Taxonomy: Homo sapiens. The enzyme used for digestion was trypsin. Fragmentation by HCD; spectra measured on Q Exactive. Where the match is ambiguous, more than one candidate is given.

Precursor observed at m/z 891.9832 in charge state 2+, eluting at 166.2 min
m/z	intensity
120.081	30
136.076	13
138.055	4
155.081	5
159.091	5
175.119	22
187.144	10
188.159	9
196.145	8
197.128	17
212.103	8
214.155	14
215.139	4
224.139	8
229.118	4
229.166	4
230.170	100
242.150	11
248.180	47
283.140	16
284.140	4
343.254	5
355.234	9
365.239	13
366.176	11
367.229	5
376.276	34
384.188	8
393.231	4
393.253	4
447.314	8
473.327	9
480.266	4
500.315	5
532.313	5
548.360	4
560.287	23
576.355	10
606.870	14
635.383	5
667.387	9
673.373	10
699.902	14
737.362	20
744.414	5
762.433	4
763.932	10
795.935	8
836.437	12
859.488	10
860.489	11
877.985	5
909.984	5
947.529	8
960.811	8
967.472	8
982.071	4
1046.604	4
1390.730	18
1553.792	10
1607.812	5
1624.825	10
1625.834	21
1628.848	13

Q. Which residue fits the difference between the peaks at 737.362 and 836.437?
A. The residue matching the gap of 99.075 is valine (V), residue mass 99.068.

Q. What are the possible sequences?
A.
1) (tmt)-YSQEVMQSLSILR, 99%

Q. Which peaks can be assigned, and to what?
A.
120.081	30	?
136.076	13	immonium Y
138.055	4	?
155.081	5	?
159.091	5	?
175.119	22	y1
187.144	10	?
188.159	9	?
196.145	8	?
197.128	17	?
212.103	8	?
214.155	14	?
215.139	4	?
224.139	8	?
229.118	4	?
229.166	4	?
230.170	100	tag ion
242.150	11	?
248.180	47	?
283.140	16	?
284.140	4	?
343.254	5	?
355.234	9	?
365.239	13	a1
366.176	11	?
367.229	5	?
376.276	34	?
384.188	8	?
393.231	4	b1
393.253	4	?
447.314	8	?
473.327	9	?
480.266	4	b2
500.315	5	?
532.313	5	?
548.360	4	?
560.287	23	?
576.355	10	?
606.870	14	?
635.383	5	?
667.387	9	?
673.373	10	?
699.902	14	?
737.362	20	b4
744.414	5	?
762.433	4	?
763.932	10	?
795.935	8	?
836.437	12	b5
859.488	10	?
860.489	11	?
877.985	5	?
909.984	5	?
947.529	8	y8
960.811	8	?
967.472	8	b6
982.071	4	?
1046.604	4	y9
1390.730	18	y12
1553.792	10	?
1607.812	5	?
1624.825	10	?
1625.834	21	?
1628.848	13	?

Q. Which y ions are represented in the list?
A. y1, y8, y9 and y12.

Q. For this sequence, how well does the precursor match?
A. We calculate m/z 891.9847, so the error is -1.7 ppm.

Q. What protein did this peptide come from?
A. OTU domain-containing protein 7B (OTUD7B, Q6GQQ9), residues 588 to 600.

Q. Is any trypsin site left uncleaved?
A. None present.